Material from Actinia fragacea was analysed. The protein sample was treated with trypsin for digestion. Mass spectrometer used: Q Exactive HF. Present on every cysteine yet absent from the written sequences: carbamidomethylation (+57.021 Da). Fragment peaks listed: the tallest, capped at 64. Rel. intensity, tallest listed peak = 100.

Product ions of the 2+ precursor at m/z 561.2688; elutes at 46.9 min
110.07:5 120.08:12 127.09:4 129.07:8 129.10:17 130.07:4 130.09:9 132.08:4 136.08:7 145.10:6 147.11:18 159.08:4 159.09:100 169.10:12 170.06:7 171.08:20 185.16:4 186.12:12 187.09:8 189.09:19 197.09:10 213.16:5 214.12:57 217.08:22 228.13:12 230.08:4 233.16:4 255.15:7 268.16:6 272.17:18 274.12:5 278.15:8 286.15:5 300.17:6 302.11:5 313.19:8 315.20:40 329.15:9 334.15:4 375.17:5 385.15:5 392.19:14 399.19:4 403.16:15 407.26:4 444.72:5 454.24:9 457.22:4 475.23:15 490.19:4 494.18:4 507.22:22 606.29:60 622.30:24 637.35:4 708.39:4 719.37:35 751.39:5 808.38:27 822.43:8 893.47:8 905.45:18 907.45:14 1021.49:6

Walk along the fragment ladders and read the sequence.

Precursor m/z 561.2688, charge 2+, neutral mass 1120.523 Da.

y series read C-terminus first; origin at water plus a proton (19.018):
y1 147.11: +128.09 = K
y2 278.15: +131.04 = M
y3 392.19: +114.04 = N
y4 507.22: +115.03 = D
y5 606.29: +99.07 = V
y6 719.37: +113.08 = L/I
y7 905.45: +186.08 = W
What is left from the last y ion to MH+: 216.08 = a gap (could be D + T, or E + S, in either order)

b-ion ladder, read starting at the N-terminus, from a single proton (1.007):
b2 217.08: +216.07 = a gap (could be D + T, or E + S, in either order)
b3 403.16: +186.08 = W

From these steps alone: [gap 216.07]WLVDNMK. I and L are not distinguished.

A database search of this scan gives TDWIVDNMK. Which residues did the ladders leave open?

The gap of 216.07 is TD, calculated 216.075.
Whole peptide: calculated 1120.522 Da, measured 1120.523.

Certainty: 99%
Peak labels:
* 147.11 = y1
* 278.15 = y2
* 392.19 = y3
* 507.22 = y4
* 606.29 = y5
* 719.37 = y6
* 905.45 = y7
* 217.08 = b2
* 403.16 = b3
* 129.10 = y1-H2O
* 130.09 = y1-NH3
* 490.19 = y4-NH3
* 444.72 = y7-NH3++
* 385.15 = b3-H2O
* 189.09 = a2
* 375.17 = a3
* 185.16 = int. IV-CO
* 213.16 = int. IV
* 230.08 = int. DN
* 272.17 = int. WI-CO
* 274.12 = int. DW-CO
* 300.17 = int. WI
* 302.11 = int. DW
* 329.15 = int. VDN
* 159.09 = immonium W